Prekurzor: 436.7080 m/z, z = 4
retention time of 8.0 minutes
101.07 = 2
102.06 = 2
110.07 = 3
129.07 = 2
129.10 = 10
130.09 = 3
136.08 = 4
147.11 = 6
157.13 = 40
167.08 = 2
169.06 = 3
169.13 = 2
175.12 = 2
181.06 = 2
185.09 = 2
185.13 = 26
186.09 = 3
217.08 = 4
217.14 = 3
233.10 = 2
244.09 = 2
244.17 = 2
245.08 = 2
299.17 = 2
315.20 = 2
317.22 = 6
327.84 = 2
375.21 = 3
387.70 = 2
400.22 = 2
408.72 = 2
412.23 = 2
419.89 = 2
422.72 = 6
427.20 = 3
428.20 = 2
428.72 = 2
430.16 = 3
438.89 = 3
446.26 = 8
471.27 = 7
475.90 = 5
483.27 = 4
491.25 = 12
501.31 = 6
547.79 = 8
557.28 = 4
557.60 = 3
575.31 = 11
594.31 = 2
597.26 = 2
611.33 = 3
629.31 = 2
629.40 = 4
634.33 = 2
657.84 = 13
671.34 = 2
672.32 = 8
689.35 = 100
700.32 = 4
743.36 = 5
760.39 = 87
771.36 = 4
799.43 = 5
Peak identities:
ion	m/z
y1+	175.12
y3+	375.21
y7++	422.72
y8++	491.25
y8+++	327.84
y9++	547.79
y10+++	419.89
y11++	657.84
y11+++	438.89
b2+	186.09
b4+	430.16
y5-NH3+	611.33
y13-NH3++	771.36
b2-NH3+	169.06
immonium Q	101.07
immonium E	102.06
immonium H	110.07
immonium Y	136.08
Suggested sequence: GQDEGYIHSERPAER [99%]
Monoisotopic mass: 1742.7972 Da; Share of listed intensity explained: 16%; Backbone bonds with an ion: 8 of 14; Organism: Acididesulfobacillus acetoxydans; Observed mass: 1742.803 Da

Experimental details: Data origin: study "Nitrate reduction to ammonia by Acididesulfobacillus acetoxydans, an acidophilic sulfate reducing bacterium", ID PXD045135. The sample originates from Acididesulfobacillus acetoxydans. Experimental condition: strain: DSM 29876; material: cells; medium: anoxic basal medium with glycerol and yeast extract; time: mid-exponential phase; treatment: nitrate as electron acceptor (20 mM nitrate). The peptides result from digestion with trypsin. Fragmentation: HCD; instrument: Orbitrap Exploris 480.